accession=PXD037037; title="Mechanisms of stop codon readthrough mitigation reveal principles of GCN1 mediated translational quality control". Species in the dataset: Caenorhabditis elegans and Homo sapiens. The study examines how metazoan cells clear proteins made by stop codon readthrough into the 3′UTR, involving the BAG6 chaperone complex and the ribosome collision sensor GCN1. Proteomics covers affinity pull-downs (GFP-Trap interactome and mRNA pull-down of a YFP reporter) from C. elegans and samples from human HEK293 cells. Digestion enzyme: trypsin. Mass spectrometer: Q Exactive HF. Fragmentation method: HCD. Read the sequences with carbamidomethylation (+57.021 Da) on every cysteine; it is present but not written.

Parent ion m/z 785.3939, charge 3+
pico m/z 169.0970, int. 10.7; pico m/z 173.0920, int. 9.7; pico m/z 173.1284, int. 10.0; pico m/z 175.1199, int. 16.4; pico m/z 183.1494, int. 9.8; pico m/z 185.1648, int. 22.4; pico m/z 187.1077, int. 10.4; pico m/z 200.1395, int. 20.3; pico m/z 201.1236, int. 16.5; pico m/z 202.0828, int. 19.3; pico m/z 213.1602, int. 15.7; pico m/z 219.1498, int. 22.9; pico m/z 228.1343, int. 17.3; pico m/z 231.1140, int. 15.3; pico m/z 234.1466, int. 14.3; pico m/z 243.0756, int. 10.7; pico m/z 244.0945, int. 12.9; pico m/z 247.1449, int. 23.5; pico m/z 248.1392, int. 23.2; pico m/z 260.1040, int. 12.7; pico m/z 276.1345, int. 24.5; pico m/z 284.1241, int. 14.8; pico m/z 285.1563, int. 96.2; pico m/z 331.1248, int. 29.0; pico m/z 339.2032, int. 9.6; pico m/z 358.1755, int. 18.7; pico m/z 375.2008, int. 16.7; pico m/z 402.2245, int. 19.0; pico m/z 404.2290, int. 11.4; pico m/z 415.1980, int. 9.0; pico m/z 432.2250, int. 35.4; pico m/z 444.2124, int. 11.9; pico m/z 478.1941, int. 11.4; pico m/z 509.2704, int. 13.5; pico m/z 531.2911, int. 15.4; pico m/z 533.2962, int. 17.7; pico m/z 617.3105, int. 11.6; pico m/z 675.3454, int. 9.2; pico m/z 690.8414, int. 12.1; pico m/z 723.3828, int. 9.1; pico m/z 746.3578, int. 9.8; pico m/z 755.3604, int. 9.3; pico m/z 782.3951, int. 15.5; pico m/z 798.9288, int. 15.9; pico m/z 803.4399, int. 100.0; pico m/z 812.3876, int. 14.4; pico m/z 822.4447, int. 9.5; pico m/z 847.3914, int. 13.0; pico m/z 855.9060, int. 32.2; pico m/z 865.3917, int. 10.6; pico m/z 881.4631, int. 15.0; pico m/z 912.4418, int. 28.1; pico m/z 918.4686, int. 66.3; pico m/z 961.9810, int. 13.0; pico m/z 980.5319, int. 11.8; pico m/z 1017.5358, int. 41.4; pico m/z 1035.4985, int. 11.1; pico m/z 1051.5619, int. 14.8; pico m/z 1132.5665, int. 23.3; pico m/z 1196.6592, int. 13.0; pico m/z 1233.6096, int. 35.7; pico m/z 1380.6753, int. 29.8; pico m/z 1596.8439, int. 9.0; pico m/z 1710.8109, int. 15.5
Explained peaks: 234.15 y2 | 533.30 y5 | 803.44 y7 | 402.22 y7^2 | 918.47 y8 | 1017.54 y9 | 509.27 y9^2 | 1132.57 y10 | 1233.61 y11 | 617.31 y11^2 | 1380.68 y12 | 690.84 y12^2 | 755.36 y13^2 | 812.39 y14^2 | 1710.81 y15 | 855.91 y15^2 | 912.44 y16^2 | 961.98 y17^2 | 1035.50 y18^2 | 285.16 b3 | 432.23 b4 | 531.29 b5 | 746.36 y13-18^2 | 847.39 y15-17^2 | 415.20 b4-17 | 404.23 a4 | 173.13 IS-28 internal | 185.16 VI-28 internal | 200.14 VQ-28 internal | 201.12 IS internal | 202.08 SN internal | 213.16 VI internal | 219.15 FV-28 internal | 228.13 VQ internal | 244.09 NE internal | 247.14 FV internal | 248.14 QF-28 internal | 276.13 QF internal | 331.12 SNE internal | 375.20 VQF internal | 444.21 ISNE internal | 478.19 SNEF internal
Candidate sequences:
#1 GVQFVISNEFTDVN[Deamidated]NRPTTSK | 0.99
Molecular formula: C102H160N28O36; Theoretical neutral mass: 2353.1550 Da; Error: +2.1 ppm; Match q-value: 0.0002; Protein: CUB_2 domain-containing protein (B0024.4, Q17420); Order taken from the database: G1-Q3, N15-R16, P17-T19, S20-K21